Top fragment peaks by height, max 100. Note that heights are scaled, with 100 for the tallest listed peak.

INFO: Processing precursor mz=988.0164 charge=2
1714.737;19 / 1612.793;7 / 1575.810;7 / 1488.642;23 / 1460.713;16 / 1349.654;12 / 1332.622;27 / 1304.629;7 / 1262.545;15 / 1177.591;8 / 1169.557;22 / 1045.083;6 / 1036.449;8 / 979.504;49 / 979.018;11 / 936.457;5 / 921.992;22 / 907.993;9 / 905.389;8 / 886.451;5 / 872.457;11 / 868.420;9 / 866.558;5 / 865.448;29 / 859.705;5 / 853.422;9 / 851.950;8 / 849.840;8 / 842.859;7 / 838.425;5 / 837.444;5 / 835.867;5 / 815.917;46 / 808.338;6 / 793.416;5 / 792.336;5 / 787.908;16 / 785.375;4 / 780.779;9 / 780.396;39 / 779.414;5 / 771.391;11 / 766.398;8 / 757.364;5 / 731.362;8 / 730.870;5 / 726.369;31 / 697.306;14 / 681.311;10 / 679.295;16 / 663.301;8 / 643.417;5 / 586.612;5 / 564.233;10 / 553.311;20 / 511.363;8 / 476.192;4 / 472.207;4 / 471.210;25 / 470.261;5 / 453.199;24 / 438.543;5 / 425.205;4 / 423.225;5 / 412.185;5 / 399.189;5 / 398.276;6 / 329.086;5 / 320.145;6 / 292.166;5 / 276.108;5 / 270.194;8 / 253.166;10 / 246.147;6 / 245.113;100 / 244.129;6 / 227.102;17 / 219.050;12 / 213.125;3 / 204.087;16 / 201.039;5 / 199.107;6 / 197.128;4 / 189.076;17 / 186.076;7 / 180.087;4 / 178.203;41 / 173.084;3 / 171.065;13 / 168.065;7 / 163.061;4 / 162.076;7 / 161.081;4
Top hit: LRPADGNETSGAYKVAVLN
How sure: very high, 99%
Elemental formula: C85H139N25O29 | Precursor error: +0.6 ppm | Explained intensity: 32% | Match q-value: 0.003 | Order taken from the database: L1-R2, P3-D5, G6-E8, T9-A12
Matched peaks:
- y2, 246.147
- y6, 643.417
- b2, 270.194
- b5, 553.311
- b8, 853.422
- b12, 1169.557
- b13, 1332.622
- b14, 1460.713
- b14^2, 730.870
- b15^2, 780.396
- b16^2, 815.917
- b17^2, 865.448
- b18^2, 921.992
- b2-17, 253.166
- b9-18, 936.457
- b15-18^2, 771.391
- a13, 1304.629
- parent-18^2, 979.018
- parent-17^2, 979.504
- internal KVAV, 398.276

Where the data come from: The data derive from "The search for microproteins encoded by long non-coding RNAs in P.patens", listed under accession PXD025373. The sample analysed here came from Physcomitrium patens. Sample details: material: gametophore; extract: endogenous peptides. The experiment did not involve protease digestion of the sample. These are HCD spectra acquired on Q Exactive HF.